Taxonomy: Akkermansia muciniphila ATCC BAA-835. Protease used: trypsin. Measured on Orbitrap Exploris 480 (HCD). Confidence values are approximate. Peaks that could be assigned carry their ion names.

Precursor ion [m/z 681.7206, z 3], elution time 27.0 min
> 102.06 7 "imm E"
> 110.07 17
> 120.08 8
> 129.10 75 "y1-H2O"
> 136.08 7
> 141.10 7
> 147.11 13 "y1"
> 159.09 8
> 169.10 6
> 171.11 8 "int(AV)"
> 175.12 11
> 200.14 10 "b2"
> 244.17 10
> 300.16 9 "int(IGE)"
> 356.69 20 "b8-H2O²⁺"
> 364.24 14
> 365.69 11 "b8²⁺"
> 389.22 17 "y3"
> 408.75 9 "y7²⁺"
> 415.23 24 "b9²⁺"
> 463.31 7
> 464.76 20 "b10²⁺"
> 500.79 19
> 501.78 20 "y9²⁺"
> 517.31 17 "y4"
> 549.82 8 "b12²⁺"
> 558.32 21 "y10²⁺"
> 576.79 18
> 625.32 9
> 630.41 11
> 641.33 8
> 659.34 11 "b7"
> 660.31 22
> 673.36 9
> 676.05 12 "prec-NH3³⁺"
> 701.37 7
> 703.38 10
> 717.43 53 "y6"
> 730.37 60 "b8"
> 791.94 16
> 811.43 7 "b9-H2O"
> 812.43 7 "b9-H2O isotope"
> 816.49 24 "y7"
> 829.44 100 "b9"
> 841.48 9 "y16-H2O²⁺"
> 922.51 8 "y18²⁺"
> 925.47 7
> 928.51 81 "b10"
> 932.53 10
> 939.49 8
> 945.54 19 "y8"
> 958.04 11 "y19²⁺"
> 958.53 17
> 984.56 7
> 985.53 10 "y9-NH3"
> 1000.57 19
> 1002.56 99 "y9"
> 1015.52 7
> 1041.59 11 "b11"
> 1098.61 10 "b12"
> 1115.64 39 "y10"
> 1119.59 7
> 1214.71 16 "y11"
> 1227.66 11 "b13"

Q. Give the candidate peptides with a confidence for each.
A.
- KAGSDVTAVVIGEVSLKNQK, probability 99%

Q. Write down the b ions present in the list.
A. b2, b7, b8, b9, b10, b11, b12 and b13.

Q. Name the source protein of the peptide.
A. Uncharacterized protein (Amuc_0826, B2UQC4), residues 223 to 242.